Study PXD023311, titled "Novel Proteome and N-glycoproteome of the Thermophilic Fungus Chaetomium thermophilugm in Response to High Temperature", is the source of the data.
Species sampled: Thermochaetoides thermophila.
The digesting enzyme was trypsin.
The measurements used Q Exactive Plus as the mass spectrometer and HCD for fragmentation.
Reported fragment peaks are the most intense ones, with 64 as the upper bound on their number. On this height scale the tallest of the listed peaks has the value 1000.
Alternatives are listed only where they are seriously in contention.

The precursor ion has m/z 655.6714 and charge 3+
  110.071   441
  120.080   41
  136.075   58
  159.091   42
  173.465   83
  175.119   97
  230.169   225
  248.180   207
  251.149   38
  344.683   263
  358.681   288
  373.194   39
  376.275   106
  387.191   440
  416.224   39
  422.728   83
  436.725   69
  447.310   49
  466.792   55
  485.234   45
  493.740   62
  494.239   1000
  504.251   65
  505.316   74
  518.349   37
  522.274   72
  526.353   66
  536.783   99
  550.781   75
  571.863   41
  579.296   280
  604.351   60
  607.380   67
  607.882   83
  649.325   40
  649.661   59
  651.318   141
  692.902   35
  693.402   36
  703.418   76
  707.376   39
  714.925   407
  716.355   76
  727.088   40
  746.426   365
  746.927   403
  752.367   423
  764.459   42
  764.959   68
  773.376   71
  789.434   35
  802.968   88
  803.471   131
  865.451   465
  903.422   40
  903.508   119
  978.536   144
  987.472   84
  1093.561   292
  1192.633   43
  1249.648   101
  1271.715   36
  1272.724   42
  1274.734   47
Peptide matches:
- (tmt)-YEGHGVDILTFNQSR (99%)
Chemical formula: C84[13C]4H134N23[15N]O27; Monoisotopic mass: 1963.9955 Da; Precursor error: -1.6 ppm; Matched intensity: 58%; Bond coverage: 11 of 14; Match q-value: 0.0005; Protein match: UTP--glucose-1-phosphate uridylyltransferase (CTHT_0053750, G0SBJ0); Position in protein: 274-288; Species: Chaetomium thermophilum; Observed mass: 1963.992 Da; Residues whose order the peaks leave open: Y1-E2, N12-S14
Matched peaks:
175.119,y1
504.251,y4
651.318,y5
752.367,y6
865.451,y7
978.536,y8
1093.561,y9
1192.633,y10
1249.648,y11
522.274,b2
579.296,b3
716.355,b4
358.681,b4(2+)
773.376,b5
387.191,b5(2+)
436.725,b6(2+)
987.472,b7
494.239,b7(2+)
550.781,b8(2+)
485.234,b7-H2O(2+)
649.661,prec-H2O(3+)
110.071,imm H
120.080,imm F
136.075,imm Y
230.169,whole tag